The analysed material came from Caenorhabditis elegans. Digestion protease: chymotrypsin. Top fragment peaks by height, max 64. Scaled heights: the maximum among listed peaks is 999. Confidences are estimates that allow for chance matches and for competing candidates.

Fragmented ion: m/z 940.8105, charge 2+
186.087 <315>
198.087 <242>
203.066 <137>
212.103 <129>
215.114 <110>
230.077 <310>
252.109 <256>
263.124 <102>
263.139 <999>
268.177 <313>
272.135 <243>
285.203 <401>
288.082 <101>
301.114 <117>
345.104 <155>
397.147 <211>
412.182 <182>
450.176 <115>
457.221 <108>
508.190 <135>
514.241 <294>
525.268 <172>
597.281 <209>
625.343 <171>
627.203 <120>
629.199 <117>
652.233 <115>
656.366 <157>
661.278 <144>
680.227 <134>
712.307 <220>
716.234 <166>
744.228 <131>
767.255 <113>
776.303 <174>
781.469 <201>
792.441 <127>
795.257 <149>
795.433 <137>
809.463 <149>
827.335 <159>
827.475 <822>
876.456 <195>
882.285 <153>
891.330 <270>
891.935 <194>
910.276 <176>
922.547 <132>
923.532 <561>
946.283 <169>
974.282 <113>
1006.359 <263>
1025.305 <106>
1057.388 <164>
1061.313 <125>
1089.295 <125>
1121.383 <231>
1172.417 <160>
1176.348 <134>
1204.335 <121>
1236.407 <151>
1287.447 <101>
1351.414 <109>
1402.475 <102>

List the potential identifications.
GGAGGDDDDDDDDM[Oxidation]GGHPF (0.99)

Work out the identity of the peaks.
m/z 263.139: y2
m/z 186.087: b3
m/z 230.077: int GGD
m/z 514.241: y5
m/z 891.330: y8
m/z 1006.359: y9
m/z 252.109: int GGH
m/z 1121.383: y10
m/z 712.307: y7-CH4SO
m/z 397.147: b6-H2O
m/z 597.281: y6-CH4SO
m/z 776.303: y7
m/z 1057.388: y10-CH4SO
m/z 1172.417: y11-CH4SO
m/z 827.335: y8-CH4SO
m/z 345.104: int GGDD
m/z 1236.407: y11
m/z 661.278: y6
m/z 627.203: b8-H2O
m/z 301.114: int AGGD
m/z 457.221: y4
m/z 1402.475: y13-CH4SO
m/z 288.082: int GDD
m/z 1287.447: y12-CH4SO

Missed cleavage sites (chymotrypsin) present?
It has none.

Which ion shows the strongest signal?
m/z 263.139 is labelled y2, which refers to the last 2 residues (PF), charge 1+.

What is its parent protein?
DNaJ domain (Prokaryotic heat shock protein) (dnj-19, O16303), residues 101 to 119.

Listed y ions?
y2, y4, y5, y6, y7, y8, y9, y10 and y11.